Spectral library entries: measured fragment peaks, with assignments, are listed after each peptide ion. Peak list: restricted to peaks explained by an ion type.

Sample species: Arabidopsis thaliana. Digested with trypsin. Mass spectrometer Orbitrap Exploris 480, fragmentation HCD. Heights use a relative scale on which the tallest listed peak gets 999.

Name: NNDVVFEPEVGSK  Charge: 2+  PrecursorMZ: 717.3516
616.3314 | 999 y(6) / 344.1208 | 939 b(3) / 892.4424 | 860 y(8) / 991.5121 | 773 y(9) / 229.0937 | 585 b(2) /
212.0671 | 285 b(2)-NH3 / 390.2354 | 283 y(4) / 443.1891 | 267 b(4) / 327.0942 | 261 b(3)-NH3 / 291.1671 | 220 y(3) /
745.3743 | 218 y(7) / 1090.5787 | 153 y(10) / 1205.6069 | 150 y(11) / 426.1628 | 127 b(4)-NH3 / 227.1031 | 118 internal-EP /
326.1719 | 115 internal-PEV / 727.3645 | 115 y(7)-H2O / 230.0777 | 96 internal-ND / 234.1453 | 94 y(2) / 147.1133 | 93 y(1)
Match confidence: confident

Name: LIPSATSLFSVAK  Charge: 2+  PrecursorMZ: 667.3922
554.3079 | 999 y(11)²⁺ / 1010.5562 | 879 y(10) / 199.1813 | 799 a(2) / 1107.6080 | 690 y(11) / 923.5226 | 557 y(9) /
852.4850 | 393 y(8) / 185.0929 | 387 internal-PS / 157.0979 | 291 internal-PS-CO / 751.4357 | 286 y(7) / 129.1027 | 246 y(1)-H2O /
147.1135 | 226 y(1) / 238.1194 | 217 internal-PSA-H2O / 218.1509 | 192 y(2) / 227.1762 | 186 b(2) / 551.3216 | 185 y(5) /
545.3026 | 177 y(11)-H2O²⁺ / 167.0826 | 175 internal-PS-H2O / 120.0811 | 173 imm. F / 404.2535 | 151 y(4) / 256.1303 | 142 internal-PSA /
664.4052 | 114 y(6) / 357.1787 | 108 internal-PSAT / 992.5437 | 104 y(10)-H2O / 130.0868 | 94 y(1)-NH3 / 159.0771 | 58 internal-SA /
201.1243 | 52 y(2)-NH3
Match confidence: confident

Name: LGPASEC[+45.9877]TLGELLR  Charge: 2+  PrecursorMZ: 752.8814
1166.5612 | 999 y(10) / 950.4840 | 792 y(8) / 1079.5228 | 520 y(9) / 1237.5898 | 472 y(11) / 169.0981 | 321 internal-PA /
801.4888 | 307 y(7) / 587.3550 | 305 y(5) / 667.8279 | 296 y(12)²⁺ / 175.1200 | 270 y(1) / 155.0822 | 234 internal-GP /
141.1032 | 222 internal-PA-CO / 401.2902 | 179 y(3) / 700.4369 | 159 y(6) / 226.1200 | 157 internal-GPA / 1149.5469 | 130 y(10)-NH3 /
1148.5479 | 120 y(10)-H2O / 127.0872 | 119 internal-GP-CO / 256.1302 | 108 internal-PAS / 696.3392 | 99 y(13)²⁺
Match confidence: confident

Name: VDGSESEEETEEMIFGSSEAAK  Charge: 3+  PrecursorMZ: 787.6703
796.3867 | 999 y(8) / 120.0812 | 664 imm. F / 649.3184 | 651 y(7) / 129.1028 | 314 y(1)-H2O / 909.4722 | 253 y(9) /
1321.5020 | 203 b(12) / 147.1133 | 173 y(1) / 592.2950 | 120 y(6) / 272.1252 | 116 b(3) / 1303.4900 | 110 b(12)-H2O /
1045.4011 | 106 b(10)-H2O / 1040.5170 | 102 y(10) / 1192.4519 | 100 b(11) / 289.1877 | 100 y(3) / 833.3157 | 97 b(8) /
962.3649 | 92 b(9) / 259.0932 | 81 internal-EE
Match confidence: confident